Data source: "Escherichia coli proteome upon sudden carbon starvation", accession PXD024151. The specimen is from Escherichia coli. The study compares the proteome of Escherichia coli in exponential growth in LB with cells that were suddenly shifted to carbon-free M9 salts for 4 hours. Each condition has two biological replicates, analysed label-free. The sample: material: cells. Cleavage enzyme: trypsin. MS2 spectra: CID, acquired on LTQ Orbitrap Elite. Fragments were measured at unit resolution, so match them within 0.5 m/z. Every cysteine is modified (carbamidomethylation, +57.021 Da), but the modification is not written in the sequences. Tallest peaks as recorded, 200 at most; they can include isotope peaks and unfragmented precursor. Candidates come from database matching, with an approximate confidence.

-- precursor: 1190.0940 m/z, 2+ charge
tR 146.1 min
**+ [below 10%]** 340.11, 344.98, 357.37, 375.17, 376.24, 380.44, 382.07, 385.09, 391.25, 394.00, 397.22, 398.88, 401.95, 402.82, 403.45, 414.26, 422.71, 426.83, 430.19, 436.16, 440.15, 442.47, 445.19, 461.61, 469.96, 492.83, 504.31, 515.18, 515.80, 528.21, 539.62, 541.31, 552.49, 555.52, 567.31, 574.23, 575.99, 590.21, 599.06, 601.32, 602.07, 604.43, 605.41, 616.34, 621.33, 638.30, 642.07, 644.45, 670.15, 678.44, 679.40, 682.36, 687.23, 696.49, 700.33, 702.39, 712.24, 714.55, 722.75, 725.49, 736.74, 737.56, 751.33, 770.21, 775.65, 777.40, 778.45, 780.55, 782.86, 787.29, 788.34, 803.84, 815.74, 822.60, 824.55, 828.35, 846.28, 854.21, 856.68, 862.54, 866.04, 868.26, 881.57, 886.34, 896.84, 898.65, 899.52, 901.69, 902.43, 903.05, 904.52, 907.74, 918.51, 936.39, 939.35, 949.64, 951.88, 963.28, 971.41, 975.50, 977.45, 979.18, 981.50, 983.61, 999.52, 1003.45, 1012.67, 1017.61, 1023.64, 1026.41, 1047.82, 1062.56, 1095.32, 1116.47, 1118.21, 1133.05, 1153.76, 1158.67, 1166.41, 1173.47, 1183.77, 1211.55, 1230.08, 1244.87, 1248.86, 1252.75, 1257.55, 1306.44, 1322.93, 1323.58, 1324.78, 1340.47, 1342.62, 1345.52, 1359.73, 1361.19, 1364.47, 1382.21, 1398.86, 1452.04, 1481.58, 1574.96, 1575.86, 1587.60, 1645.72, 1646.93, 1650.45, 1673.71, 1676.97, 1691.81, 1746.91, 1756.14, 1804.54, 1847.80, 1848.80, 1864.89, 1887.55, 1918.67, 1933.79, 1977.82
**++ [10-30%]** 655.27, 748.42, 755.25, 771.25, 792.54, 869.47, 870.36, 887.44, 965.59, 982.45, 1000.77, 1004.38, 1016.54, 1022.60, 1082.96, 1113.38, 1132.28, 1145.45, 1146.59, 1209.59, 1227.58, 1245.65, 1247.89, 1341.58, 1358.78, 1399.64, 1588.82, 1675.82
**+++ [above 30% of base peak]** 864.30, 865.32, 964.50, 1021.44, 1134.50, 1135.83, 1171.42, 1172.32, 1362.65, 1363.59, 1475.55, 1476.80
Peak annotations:
mz,ion
401.95,y4
515.18,y5
678.44,y6
792.54,y7
964.50,y9
1021.44,y10
1134.50,y11
1362.65,y13
1475.55,y14
1675.82,y16
1746.91,y17
1082.96,y21++
1132.28,b11
1245.65,b12
1358.78,b13
1587.60,b16
1864.89,b18
1977.82,b19
1003.45,y10-H2O
1004.38,y10-NH3
445.19,b4-NH3
687.23,b7-NH3
787.29,b8-H2O
886.34,b9-H2O
887.44,b9-NH3
999.52,b10-H2O
1227.58,b12-H2O
1340.47,b13-H2O
1341.58,b13-NH3
1847.80,b18-NH3
965.59,y9 M+1
1022.60,y10 M+1
1342.62,b13-NH3 M+1
1359.73,b13 M+1
1363.59,y13 M+1
1676.97,y16 M+1
Possible sequences:
1. NTMDNGATVLDILGGDNYLGLGR (firm)
PTMs: none
Elemental formula: C100H163N29O36S
Error: +8.3 ppm
Matched intensity: 37%
Backbone bonds with an ion: 13 of 22
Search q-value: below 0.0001
Species: Escherichia coli
Observed mass: 2378.173 Da
Residues whose order the peaks leave open: N1-T2, M3-G6, T8-V9, G15-D16, G20-R23